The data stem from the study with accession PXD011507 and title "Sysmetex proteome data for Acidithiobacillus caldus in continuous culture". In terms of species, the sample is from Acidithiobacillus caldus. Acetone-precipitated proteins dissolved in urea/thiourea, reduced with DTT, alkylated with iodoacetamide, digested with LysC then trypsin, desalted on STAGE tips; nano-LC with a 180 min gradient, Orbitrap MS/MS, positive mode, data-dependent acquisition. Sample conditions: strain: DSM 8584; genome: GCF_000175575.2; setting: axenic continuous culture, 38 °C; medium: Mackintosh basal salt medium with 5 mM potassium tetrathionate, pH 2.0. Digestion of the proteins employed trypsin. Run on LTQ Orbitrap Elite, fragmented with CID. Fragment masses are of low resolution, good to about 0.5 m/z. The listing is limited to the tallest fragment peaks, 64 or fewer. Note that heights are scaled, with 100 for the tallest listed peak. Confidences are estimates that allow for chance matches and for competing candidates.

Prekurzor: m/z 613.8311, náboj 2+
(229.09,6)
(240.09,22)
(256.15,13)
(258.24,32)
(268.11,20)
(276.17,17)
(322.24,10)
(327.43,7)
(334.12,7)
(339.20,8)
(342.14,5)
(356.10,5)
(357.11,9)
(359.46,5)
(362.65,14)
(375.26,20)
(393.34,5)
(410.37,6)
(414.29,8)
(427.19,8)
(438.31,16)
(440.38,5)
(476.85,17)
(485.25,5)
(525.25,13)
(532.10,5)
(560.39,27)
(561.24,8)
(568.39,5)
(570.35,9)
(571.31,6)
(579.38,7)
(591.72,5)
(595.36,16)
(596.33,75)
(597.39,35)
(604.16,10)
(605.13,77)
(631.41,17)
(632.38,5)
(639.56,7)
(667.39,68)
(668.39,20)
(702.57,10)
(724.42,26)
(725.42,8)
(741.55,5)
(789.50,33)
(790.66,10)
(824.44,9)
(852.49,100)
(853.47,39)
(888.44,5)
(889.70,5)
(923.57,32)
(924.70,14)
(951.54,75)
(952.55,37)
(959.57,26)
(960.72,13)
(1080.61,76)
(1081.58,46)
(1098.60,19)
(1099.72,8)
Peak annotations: 240.09 [a2], 268.11 [b2], 276.17 [y2], 322.24 [b3-NH3], 339.20 [b3], 375.26 [y3], 410.37 [a4], 438.31 [b4], 485.25 [y4-H2O], 525.25 [b5], 560.39 [y5], 561.24 [y5 M+1], 568.39 [a6], 579.38 [b6-NH3], 596.33 [b6], 597.39 [b6 M+1], 605.13 [parent-H2O^2], 631.41 [y6], 632.38 [y6 M+1], 667.39 [b7], 668.39 [b7 M+1], 724.42 [b8], 725.42 [b8 M+1], 789.50 [y8], 790.66 [y8 M+1], 824.44 [a9], 852.49 [b9], 853.47 [b9 M+1], 888.44 [y9], 951.54 [b10], 952.55 [b10 M+1], 959.57 [y10], 960.72 [y10 M+1], 1080.61 [b11], 1081.58 [b11 M+1], 1098.60 [y11-NH3], 1099.72 [y11-NH3 M+1]
Top hit: [-17.0265]-QRAVSAAGQVEK
Estimated confidence: 99%
Theoretical neutral mass: 1225.6415 Da; Intensity explained: 79%; Bond coverage: 10 of 11; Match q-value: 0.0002; From protein: Large ribosomal subunit protein bL31 (rpmE, A0A1E7YKE8); Precursor neutral mass: 1225.648 Da; Order not shown by the fragments: Q1-R2